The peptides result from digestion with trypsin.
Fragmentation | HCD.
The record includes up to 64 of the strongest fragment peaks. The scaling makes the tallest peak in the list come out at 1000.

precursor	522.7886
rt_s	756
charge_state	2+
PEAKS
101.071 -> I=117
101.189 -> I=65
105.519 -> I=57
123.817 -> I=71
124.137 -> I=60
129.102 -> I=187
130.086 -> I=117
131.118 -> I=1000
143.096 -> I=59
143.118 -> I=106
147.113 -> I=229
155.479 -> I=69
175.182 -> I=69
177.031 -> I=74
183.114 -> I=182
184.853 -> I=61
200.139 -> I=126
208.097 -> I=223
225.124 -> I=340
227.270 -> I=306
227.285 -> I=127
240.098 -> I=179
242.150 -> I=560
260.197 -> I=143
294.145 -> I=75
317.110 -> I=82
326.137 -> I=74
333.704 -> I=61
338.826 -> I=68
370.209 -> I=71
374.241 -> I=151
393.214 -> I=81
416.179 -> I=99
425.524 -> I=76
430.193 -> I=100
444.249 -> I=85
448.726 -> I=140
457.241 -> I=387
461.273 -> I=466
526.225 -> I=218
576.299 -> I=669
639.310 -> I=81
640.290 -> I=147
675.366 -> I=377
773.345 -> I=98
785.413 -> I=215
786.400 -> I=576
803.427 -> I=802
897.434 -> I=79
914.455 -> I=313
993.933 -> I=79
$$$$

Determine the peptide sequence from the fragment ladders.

The 2+ precursor ion, m/z 522.7886, has neutral mass 1043.563 Da.

y series, read from the C-terminus, starting from water plus a proton (19.018):
y1 147.113: +128.095 = K
y2 260.197: +113.084 = L/I
y3 374.241: +114.044 = N
y4 461.273: +87.032 = S
y5 576.299: +115.026 = D
y6 675.366: +99.067 = V
y7 803.427: +128.061 = Q
Interval from the last y ion to the full peptide (MH+): 241.14 = possibly L/I + Q (order not shown)

Start at 1.007 (a proton) and follow the b series from the N-terminus:
b2 242.150: +241.143 = possibly L/I + Q (order not shown)
b3 370.209: +128.059 = Q

What the steps support is [241.143]QVDSNLK; they leave the rest open. I and L are not distinguished.

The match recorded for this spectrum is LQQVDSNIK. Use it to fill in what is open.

LQ weighs 241.143, for the gap of 241.143.
The peptide's calculated mass is 1043.561 Da.

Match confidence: 0.99
Annotated peaks: 101.071 = Imm-Q; 129.102 = y1-H2O; 130.086 = y1-NH3; 147.113 = y1; 225.124 = b2-NH3; 242.150 = b2; 260.197 = y2; 317.110 = internal-DSN; 370.209 = b3; 374.241 = y3; 393.214 = y7-H2O^2; 416.179 = internal-VDSN; 430.193 = internal-QVDS; 444.249 = y4-NH3; 457.241 = y8-H2O^2; 461.273 = y4; 576.299 = y5; 675.366 = y6; 785.413 = y7-H2O; 786.400 = y7-NH3; 803.427 = y7; 914.455 = y8-NH3